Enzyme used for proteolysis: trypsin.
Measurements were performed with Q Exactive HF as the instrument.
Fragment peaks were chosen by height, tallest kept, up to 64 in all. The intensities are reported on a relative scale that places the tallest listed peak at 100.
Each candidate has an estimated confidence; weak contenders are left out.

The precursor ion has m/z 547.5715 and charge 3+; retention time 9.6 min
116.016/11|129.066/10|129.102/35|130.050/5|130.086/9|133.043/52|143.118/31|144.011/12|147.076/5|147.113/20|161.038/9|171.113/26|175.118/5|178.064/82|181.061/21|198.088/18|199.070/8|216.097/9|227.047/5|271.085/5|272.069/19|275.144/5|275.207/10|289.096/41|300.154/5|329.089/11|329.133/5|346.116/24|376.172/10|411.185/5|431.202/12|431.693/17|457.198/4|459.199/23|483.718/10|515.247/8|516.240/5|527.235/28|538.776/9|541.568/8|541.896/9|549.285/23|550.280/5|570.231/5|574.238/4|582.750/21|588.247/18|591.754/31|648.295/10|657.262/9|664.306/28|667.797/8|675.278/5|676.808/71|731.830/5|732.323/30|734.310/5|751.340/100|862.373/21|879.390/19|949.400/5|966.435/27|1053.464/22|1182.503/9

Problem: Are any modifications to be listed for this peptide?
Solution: Modified: yes (carbamidomethylation on C1 and carbamidomethylation on C11).

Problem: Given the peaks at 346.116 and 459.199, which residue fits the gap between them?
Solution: Measured gap 113.083 versus residue mass 113.084: a match to leucine or isoleucine (L/I).

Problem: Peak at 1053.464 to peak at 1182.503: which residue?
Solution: The distance between the peaks is 129.039, which fits the residue mass of glutamate (E), 129.043.

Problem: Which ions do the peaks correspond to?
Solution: {"129.102": "y1-H2O", "130.086": "y1-NH3", "133.043": "a1", "143.118": "int. GL-CO", "147.113": "y1", "171.113": "int. GL", "198.088": "int. SQ-H2O", "216.097": "int. SQ", "271.085": "b2-H2O", "272.069": "b2-NH3", "275.144": "y4²⁺", "275.207": "y2", "289.096": "b2", "300.154": "int. GLE", "329.089": "b3-NH3", "346.116": "b3", "376.172": "y6²⁺", "431.202": "y7-H2O²⁺", "431.693": "y7-NH3²⁺", "459.199": "b4", "483.718": "y8²⁺", "527.235": "y9²⁺", "541.568": "parent-H2O³⁺", "541.896": "parent-NH3³⁺", "549.285": "y4", "570.231": "b5-H2O", "582.750": "y10-H2O²⁺", "588.247": "b5", "591.754": "y10²⁺", "648.295": "y11²⁺", "657.262": "b6-H2O", "664.306": "y5", "667.797": "y12-H2O²⁺", "675.278": "b6", "676.808": "y12²⁺", "731.830": "y13-H2O²⁺", "732.323": "y13-NH3²⁺", "734.310": "y6-NH3", "751.340": "y6", "862.373": "y7-NH3", "879.390": "y7", "949.400": "y8-NH3", "966.435": "y8", "1053.464": "y9", "1182.503": "y10"}

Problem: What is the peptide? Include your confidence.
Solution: C[+57.0215]QGLESSQSDC[+57.0215]NKK
Confidence in the match: 99%
Competing matches: n/a